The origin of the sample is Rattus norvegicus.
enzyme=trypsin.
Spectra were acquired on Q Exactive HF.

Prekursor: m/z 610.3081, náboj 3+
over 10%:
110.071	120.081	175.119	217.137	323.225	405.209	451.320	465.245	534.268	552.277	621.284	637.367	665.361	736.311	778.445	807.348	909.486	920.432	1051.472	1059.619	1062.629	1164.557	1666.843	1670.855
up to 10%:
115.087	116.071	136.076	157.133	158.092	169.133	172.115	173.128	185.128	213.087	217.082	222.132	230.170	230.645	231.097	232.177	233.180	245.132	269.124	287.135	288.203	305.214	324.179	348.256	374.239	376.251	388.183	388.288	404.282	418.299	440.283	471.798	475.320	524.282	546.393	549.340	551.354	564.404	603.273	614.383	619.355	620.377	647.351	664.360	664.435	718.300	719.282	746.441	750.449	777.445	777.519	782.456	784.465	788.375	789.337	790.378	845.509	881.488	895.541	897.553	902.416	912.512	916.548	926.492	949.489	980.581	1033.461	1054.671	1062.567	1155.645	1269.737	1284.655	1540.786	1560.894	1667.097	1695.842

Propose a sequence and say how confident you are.
[+304.2071]-C[+57.0215]SILMLADSETER
Confidence: 99%

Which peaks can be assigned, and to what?
157.133 → internal LA-CO
158.092 → y1-NH3
175.119 → y1
185.128 → internal LA
213.087 → internal ET-H2O
217.082 → internal SE
217.137 → internal LM-CO
231.097 → internal ET
245.132 → internal LM
287.135 → y2-NH3
305.214 → tag ion
388.183 → y3-NH3
405.209 → y3
465.245 → b1
524.282 → a2
534.268 → b2-H2O
552.277 → b2
603.273 → y5-H2O
621.284 → y5
637.367 → a3
647.351 → b3-H2O
665.361 → b3
718.300 → y6-H2O
719.282 → y6-NH3
736.311 → y6
750.449 → a4
778.445 → b4
789.337 → y7-H2O
807.348 → y7
881.488 → a5
902.416 → y8-H2O
909.486 → b5
920.432 → y8
1033.461 → y9-H2O
1051.472 → y9
1164.557 → y10